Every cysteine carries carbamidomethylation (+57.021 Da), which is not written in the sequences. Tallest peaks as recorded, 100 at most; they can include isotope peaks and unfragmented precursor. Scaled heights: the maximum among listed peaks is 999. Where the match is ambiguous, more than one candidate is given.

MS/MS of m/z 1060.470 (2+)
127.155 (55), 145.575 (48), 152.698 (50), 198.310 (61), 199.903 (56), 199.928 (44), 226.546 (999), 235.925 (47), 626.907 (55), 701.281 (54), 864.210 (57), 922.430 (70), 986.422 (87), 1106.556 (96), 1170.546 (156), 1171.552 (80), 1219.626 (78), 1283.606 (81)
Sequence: GFCDDELIAITNENSM[Oxidation]FK
Probability: 0.60
Other contenders: n/a
Observed mass: 2118.925 Da
Explained peaks:
- y8-CH4SO, 922.430
- y8, 986.422
- y10, 1170.546
- y10 13C, 1171.552
- y11-CH4SO, 1219.626
- y11, 1283.606

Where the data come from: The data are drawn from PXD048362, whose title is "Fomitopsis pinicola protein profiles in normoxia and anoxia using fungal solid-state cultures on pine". Biological source: Fomitopsis pinicola. Proteins were digested with trypsin. The peptides were measured on Orbitrap Exploris 480.